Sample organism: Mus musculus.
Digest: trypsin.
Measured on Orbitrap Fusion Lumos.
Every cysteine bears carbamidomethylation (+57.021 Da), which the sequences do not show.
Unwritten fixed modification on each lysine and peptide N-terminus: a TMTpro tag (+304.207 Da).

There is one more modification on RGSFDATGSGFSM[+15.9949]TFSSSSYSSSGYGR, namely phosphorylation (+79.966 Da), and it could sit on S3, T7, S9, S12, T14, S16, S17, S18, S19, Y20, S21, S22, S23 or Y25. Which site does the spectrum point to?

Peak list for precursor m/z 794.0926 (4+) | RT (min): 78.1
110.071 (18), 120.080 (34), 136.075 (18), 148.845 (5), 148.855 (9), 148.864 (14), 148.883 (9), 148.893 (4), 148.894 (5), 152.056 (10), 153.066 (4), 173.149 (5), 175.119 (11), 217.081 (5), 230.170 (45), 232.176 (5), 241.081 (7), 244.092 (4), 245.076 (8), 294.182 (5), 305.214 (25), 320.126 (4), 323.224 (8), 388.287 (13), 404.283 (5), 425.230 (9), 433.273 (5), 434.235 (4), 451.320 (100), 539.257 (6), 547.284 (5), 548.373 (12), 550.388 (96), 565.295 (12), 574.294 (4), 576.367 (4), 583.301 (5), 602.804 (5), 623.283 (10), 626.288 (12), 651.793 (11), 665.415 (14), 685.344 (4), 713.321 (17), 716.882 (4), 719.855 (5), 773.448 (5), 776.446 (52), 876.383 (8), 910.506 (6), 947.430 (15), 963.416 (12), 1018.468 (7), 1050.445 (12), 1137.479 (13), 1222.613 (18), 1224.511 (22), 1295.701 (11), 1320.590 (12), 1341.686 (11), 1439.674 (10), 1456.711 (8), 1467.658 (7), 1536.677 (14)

Assigned site S3: RGS[+79.9663]FDATGSGFSM[+15.9949]TFSSSSYSSSGYGR. Ion evidence (b5 at 947.430 and b6 at 1018.468) fits S3, not T7. Fits S3, not S9: b5 at 947.430 and b6 at 1018.468. Take b5 at 947.430, b10 at 1320.590 and b11 at 1467.658: this evidence fits S3 and not S12.

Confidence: secure, 98%
Peak annotations: 175.119 -> y1; 539.257 -> y5; 626.288 -> y6; 713.321 -> y7; 876.383 -> y8; 963.416 -> y9; 1050.445 -> y10; 1137.479 -> y11; 1224.511 -> y12; 947.430 -> b5; 1018.468 -> b6; 1320.590 -> b10; 1467.658 -> b11; 294.182 -> b3-H3PO4^2+; 425.230 -> b5-H3PO4^2+; 583.301 -> b9-H3PO4^2+; 623.283 -> b9-H2O^2+; 1222.613 -> b10-H3PO4; 651.793 -> b10-H2O^2+; 1456.711 -> b12-H3PO4; 1536.677 -> b12-H2O; 120.080 -> Imm-F; 136.075 -> Imm-Y; 305.214 -> whole tag